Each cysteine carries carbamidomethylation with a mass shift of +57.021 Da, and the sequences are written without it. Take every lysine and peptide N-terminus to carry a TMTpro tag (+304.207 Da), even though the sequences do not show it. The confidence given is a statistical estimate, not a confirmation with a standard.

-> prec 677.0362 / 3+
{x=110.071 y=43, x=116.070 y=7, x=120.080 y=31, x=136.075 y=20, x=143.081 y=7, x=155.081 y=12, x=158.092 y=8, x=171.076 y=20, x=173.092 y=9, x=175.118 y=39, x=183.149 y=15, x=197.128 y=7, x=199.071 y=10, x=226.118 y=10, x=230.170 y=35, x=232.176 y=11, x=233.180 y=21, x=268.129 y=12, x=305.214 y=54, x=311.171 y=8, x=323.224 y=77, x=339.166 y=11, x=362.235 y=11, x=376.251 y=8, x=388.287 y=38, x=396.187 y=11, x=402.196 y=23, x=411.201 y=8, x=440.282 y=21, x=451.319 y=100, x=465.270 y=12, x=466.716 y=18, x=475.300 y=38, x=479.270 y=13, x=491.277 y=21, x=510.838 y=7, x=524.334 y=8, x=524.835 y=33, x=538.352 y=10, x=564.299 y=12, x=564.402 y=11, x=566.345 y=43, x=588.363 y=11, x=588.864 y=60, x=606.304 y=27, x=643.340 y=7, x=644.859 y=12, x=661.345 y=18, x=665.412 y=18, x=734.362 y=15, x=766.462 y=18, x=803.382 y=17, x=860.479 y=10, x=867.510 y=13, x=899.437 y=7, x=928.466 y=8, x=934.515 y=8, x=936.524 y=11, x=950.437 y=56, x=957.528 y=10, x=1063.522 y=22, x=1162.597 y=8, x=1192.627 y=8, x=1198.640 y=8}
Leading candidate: GEDQSELVTTVDK
ID confidence: high, 99%
Other contenders: n/a
Theoretical neutral mass: 2028.0872 Da | Backbone bonds with an ion: 11 of 12 | From protein: LEM domain-containing protein 2 (LEMD2, Q8NC56) | Residues: 340-352 | Taxon: Homo sapiens | Observed mass: 2028.087 Da
Fragment matches: {"305.214": "cleaved tag", "362.235": "b1", "451.319": "y1", "491.277": "b2", "566.345": "y2", "606.304": "b3", "665.412": "y3", "734.362": "b4", "766.462": "y4", "803.382": "b5-H2O", "867.510": "y5", "950.437": "b6", "1063.522": "b7", "1162.597": "b8"}

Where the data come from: Taxon: Homo sapiens. Protease used: trypsin. Instrument: Orbitrap Exploris 480; fragmentation: HCD.